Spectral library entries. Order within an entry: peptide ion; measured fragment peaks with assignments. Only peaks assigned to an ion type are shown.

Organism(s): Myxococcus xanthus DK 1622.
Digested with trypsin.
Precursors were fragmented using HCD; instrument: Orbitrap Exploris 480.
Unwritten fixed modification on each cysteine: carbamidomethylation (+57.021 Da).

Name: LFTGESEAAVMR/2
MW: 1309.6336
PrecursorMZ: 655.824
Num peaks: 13
261.160 345 b2
476.268 122 y4
516.743 106 y10-H2O 2+
547.304 185 y5
590.277 154 y11-H2O 2+
646.819 167 prec-H2O 2+
647.309 104 prec-NH3 2+
676.346 149 y6
763.377 467 y7
892.421 176 y8
949.442 532 y9
1050.489 999 y10
1197.567 92 y11
ID confidence: near certain

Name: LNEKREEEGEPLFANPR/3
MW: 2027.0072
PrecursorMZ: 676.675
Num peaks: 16
272.172 80 y2
386.216 77 y3
407.732 999 y7 2+
457.252 311 y4
514.756 132 b8 2+
543.268 89 b9 2+
598.777 146 b10-H2O 2+
604.321 917 y5
607.788 464 b10 2+
656.312 297 b11 2+
670.678 221 prec-H2O 3+
712.858 151 b12 2+
717.412 293 y6
814.458 940 y7
900.948 207 y15 2+
1214.572 655 b10
ID confidence: near certain

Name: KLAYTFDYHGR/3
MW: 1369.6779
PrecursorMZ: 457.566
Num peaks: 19
266.635 329 y4 2+
280.166 81 b5-H2O 2+
318.147 110 int(AYT-H2O)
336.155 57 int(AYT)
369.199 225 y3
388.683 108 y6-H2O 2+
397.683 85 y6 2+
439.691 111 y7-NH3 2+
448.203 663 y7 2+
451.892 103 prec-NH3 3+
452.225 130 prec-NH3 3+ iso1
529.737 107 y8 2+
532.260 273 y4
565.254 118 y9 2+
647.290 294 y5
776.357 999 y6-H2O
794.358 236 y6
895.407 301 y7
1058.462 76 y8
ID confidence: near certain